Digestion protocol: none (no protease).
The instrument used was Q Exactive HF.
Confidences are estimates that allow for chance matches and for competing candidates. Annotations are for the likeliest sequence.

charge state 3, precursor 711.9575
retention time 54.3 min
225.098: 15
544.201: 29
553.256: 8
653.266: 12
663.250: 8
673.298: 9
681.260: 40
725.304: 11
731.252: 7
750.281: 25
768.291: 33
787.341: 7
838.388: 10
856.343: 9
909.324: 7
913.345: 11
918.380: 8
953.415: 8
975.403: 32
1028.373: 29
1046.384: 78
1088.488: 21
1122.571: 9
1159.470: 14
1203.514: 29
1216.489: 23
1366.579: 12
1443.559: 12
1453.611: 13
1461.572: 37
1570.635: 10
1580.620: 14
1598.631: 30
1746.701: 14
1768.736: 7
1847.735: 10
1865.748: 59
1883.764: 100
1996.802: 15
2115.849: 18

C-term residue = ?
It is threonine (T).

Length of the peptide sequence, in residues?
Its length is 19 residues.

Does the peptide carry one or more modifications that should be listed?
None to report.

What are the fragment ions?
673.30: y6
787.34: y7
918.38: y8
975.40: y9
1088.49: y10
1203.51: y11
1366.58: y12
1453.61: y13
1996.80: y18
225.10: b2
544.20: b5
681.26: b6
768.29: b7
1046.38: b9
1159.47: b10
1216.49: b11
1461.57: b13
1598.63: b14
1768.74: b16
1883.76: b17
663.25: b6-H2O
750.28: b7-H2O
913.35: b8-H2O
1028.37: b9-H2O
1443.56: b13-H2O
1580.62: b14-H2O
1865.75: b17-H2O
653.27: a6
1570.64: a14

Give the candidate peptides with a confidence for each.
HSMGMHSYDLGMNHLGDMT [high]